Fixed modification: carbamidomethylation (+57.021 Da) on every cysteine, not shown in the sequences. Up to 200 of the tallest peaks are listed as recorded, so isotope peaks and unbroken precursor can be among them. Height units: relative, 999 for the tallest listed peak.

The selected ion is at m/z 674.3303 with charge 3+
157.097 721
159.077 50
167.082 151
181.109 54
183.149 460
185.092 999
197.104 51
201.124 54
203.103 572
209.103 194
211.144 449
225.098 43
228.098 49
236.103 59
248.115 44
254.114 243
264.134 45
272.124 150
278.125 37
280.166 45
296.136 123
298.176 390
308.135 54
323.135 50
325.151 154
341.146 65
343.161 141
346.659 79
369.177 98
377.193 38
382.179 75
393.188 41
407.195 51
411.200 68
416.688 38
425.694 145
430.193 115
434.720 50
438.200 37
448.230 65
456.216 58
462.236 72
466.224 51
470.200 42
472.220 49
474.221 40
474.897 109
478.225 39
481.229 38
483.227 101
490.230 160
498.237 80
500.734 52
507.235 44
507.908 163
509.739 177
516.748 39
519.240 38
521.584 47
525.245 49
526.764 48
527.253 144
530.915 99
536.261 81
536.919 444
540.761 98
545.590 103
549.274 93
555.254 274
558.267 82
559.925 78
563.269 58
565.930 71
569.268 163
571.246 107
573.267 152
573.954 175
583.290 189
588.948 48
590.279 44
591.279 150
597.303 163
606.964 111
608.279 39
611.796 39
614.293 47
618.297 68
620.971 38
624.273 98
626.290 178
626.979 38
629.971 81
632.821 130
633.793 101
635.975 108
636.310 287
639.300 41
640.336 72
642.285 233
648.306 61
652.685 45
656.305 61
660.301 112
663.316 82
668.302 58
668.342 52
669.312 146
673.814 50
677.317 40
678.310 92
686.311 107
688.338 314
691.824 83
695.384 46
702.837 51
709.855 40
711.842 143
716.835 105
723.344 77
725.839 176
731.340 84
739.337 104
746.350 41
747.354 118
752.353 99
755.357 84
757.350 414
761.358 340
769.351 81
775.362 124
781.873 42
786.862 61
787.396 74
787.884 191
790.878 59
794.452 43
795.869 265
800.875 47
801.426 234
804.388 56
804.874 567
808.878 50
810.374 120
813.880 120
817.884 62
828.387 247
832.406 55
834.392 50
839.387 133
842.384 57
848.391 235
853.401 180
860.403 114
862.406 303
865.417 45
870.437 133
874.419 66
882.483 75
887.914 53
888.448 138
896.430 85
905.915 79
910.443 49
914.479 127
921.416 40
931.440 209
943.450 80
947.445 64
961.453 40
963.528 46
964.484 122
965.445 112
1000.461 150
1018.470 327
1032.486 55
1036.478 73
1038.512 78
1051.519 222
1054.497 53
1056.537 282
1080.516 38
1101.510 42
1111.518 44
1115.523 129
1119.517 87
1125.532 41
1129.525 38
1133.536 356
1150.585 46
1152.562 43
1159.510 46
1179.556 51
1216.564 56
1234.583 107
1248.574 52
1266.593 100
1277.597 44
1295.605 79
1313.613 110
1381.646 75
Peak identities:
* 203.103 = y2 +SP
* 411.200 = y4 +HA
* 498.237 = y5 +S
* 686.311 = y7 +TS
* 757.350 = y8 +A
* 828.387 = y9 +A
* 965.445 = y10 +H
* 483.227 = y10 2+
* 1036.478 = y11 +A
* 1133.536 = y12 +P
* 1234.583 = y13 +T
* 1381.646 = y14 +F
* 813.880 = y17 2+ +SSA
* 862.406 = y18 2+ +P
* 905.915 = y19 2+ +S
* 211.144 = b2 +IP
* 298.176 = b3 +S
* 640.336 = b7
* 787.396 = b8 +F
* 888.448 = b9 +T
* 1056.537 = b11 +PA
* 597.303 = b12 2+ +H
* 632.821 = b13 2+ +A
* 668.342 = b14 2+ +A
* 874.419 = b18 2+
* 185.092 = y2-H2O
* 393.188 = y4-H2O
* 668.302 = y7-H2O
* 739.337 = y8-H2O
* 810.374 = y9-H2O
* 474.221 = y10-H2O 2+
* 1018.470 = y11-H2O
* 509.739 = y11-H2O 2+
* 1115.523 = y12-H2O
* 558.267 = y12-H2O 2+
* 1216.564 = y13-H2O
* 761.358 = y16-H2O 2+
* 804.874 = y17-H2O 2+
* 853.401 = y18-H2O 2+
* 280.166 = b3-H2O
* 870.437 = b9-H2O
* 709.855 = b15-H2O 2+
* 865.417 = b18-H2O 2+
* 183.149 = a2
* 159.077 = int. SA
* 181.109 = int. AH-CO
* 197.104 = int. SH-CO
* 209.103 = int. AH
* 225.098 = int. SH
* 254.114 = int. SPS-H2O
* 272.124 = int. SPS
* 278.125 = int. SHA-H2O
* 296.136 = int. SHA
* 343.161 = int. PSSA
* 369.177 = int. PSPS
* 377.193 = int. PAHA
* 407.195 = int. SAFT
* 448.230 = int. PAHAA
* 490.230 = int. PSSAF
* 591.279 = int. PSSAFT
What it could be:
1) IPSPSSAFTPAHAATSSHASP [near certain, 99%]
Precursor error: +2.0 ppm
Intensity explained: 43%
Protein match: PDZ and LIM domain protein 5 (Pdlim5, Q8CI51)
Location: 143-163
Organism: Mus musculus

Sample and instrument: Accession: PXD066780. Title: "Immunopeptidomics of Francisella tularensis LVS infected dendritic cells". The samples were not digested with a protease. MS used: Q Exactive.